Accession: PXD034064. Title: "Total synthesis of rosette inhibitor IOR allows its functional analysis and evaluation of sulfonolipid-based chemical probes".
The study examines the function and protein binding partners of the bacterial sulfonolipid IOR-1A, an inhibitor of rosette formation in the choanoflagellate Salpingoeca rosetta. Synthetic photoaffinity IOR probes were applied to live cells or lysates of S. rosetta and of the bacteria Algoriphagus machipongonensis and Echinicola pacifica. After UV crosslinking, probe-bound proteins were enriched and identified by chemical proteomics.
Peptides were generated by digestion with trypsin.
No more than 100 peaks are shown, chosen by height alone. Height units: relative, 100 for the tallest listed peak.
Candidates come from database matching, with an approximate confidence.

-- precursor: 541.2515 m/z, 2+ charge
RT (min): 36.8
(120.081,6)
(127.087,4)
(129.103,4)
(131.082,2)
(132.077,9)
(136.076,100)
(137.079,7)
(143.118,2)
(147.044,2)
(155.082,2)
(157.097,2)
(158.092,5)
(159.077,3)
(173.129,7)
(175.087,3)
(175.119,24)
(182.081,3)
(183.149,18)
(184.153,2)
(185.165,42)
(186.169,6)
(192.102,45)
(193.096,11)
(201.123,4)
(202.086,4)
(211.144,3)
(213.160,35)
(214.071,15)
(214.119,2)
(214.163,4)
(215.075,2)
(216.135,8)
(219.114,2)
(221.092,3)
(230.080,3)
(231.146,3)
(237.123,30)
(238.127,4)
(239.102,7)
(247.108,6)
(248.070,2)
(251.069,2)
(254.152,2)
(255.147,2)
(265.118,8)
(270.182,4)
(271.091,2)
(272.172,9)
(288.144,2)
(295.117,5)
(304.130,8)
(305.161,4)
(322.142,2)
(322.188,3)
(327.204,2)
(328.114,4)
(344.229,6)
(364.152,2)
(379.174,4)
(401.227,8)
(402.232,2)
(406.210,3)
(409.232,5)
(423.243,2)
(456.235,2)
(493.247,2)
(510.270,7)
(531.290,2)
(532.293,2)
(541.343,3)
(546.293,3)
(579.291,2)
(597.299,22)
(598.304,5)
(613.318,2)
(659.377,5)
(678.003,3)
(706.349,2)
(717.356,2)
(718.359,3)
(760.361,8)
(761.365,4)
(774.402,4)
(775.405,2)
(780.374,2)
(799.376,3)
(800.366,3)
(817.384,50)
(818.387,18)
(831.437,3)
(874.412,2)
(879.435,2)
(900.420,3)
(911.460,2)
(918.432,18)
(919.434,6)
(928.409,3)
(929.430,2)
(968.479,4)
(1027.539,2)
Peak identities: y1 +R 175.119, y2 +F 322.188, y4 +ST 510.270, y5 +S 597.299, y6 +Y 760.361, y7 +G 817.384, y8 +T 918.432, b2 +YT 265.118, b3 +G 322.142, y1-NH3 158.092, y2-NH3 305.161, y3-NH3 406.210, y5-H2O 579.291, y7-H2O 799.376, y8-H2O 900.420, b2-H2O 247.108, b3-H2O 304.130, a2 237.123, TG-CO internal 131.082, TG internal 159.077, GY-CO internal 193.096, GY internal 221.092, imm(F) 120.081, imm(Y) 136.076, imm(Y) M+1 137.079, a2 M+1 238.127, y5 M+1 598.304, y6 M+1 761.365, y7 M+1 818.387, y8 M+1 919.434
Leading candidate: YTGYSSTFR
Posterior probability: 0.99
Mods: none
Mass error: +0.8 ppm
Intensity explained: 50%
Backbone bonds with an ion: 7 of 8
From protein: poly(ADP-ribose) glycohydrolase (PTSG_05859, F2UD00)
Residues: 450-458
Taxon: Salpingoeca rosetta
Observed mass: 1080.488 Da